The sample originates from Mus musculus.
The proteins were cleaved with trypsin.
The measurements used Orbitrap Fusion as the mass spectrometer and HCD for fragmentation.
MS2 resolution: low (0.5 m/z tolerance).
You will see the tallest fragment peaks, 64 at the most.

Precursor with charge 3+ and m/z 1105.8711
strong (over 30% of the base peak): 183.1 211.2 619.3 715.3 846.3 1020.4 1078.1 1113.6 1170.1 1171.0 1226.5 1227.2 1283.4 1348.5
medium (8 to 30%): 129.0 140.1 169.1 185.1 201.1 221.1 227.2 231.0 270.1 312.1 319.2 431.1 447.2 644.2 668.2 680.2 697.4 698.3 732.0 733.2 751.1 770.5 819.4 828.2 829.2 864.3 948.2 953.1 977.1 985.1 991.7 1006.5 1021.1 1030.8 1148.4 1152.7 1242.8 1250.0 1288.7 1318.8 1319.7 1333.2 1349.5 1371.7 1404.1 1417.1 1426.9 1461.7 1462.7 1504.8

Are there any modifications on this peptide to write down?
The answer is no.

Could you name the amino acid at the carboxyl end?
K, lysine.

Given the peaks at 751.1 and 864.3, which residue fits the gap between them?
Observed difference: 113.2. Matching residue: leucine or isoleucine (L/I). Residue mass: 113.1.

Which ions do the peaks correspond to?
129.0 y(1)-H2O | 319.2 y(3) | 447.2 y(4) | 619.3 y(6) | 680.2 b(7) | 715.3 y(7)-NH3 | 733.2 b(8)-H2O | 751.1 b(8) | 819.4 y(8) | 846.3 b(9)-H2O | 864.3 b(9) | 948.2 y(9) or y(18)^2 | 991.7 y(19)^2 | 1020.4 y(20)^2 or b(21)^2 | 1078.1 y(21)^2 | 1113.6 y(22)^2 | 1148.4 y(11) | 1170.1 y(23)^2 | 1226.5 y(24)^2 | 1283.4 y(25)^2 or b(26)-H2O^2 | 1318.8 y(26)^2 | 1348.5 y(13) | 1349.5 y(13) M+1 | 1426.9 y(28)^2 | 1461.7 y(14)

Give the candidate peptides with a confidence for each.
  SSSTTDTALLLADGSSAYLLAEEAESIGDKGDK	99%

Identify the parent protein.
Transmembrane and coiled-coil domains protein 2 (Tmcc2, Q80W04), residues 215 to 247.

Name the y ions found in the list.
y3, y4, y6, y8, y11, y13, y14, y19, y21, y22, y23, y24, y26 and y28.

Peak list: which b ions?
b7, b8 and b9.

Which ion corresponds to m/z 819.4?
The m/z 819.4 peak is y(8), meaning the last 8 residues (SIGDKGDK), charge 1+.